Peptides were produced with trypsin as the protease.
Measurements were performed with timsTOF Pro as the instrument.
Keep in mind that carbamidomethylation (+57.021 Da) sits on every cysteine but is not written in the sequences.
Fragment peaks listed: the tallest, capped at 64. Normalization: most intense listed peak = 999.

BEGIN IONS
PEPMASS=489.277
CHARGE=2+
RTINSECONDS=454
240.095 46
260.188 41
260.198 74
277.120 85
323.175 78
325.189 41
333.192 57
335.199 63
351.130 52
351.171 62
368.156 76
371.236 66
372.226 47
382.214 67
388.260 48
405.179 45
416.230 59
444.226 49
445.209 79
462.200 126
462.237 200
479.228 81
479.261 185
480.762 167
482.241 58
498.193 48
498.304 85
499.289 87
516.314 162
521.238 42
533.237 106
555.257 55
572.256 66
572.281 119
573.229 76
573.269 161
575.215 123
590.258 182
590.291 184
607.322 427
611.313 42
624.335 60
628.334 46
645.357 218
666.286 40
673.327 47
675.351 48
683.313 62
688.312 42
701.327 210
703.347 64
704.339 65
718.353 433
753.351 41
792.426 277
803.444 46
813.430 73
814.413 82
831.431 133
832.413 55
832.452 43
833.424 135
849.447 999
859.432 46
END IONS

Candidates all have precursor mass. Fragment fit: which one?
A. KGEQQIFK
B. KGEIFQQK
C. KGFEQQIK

Selected: C, KGFEQQIK. Count the b and y ions that match: 4 for A, 4 for B and 12 for C.

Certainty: confident
Peak identities: y(2) 260.198, y(3) 388.260, y(4) 516.314, y(5) 645.357, y(6) 792.426, y(7) 849.447, b(3) 333.192, b(4) 462.237, b(5) 590.291, b(6) 718.353, b(7) 831.431, b(7)++ 416.230, y(3)-NH3 371.236, y(4)-H2O 498.304, y(4)-NH3 499.289, y(5)-NH3 628.334, y(7)-NH3 832.413, b(4)-H2O 444.226, b(4)-NH3 445.209, b(5)-H2O 572.281, b(5)-NH3 573.269, b(6)-NH3 701.327, b(6)-NH3++ 351.171, b(7)-H2O 813.430, b(7)-NH3 814.413, a(7) 803.444, parent-NH3++ 480.762, int. FE 277.120, int. FEQ 405.179, int. GFEQ 462.200, int. FEQQ 533.237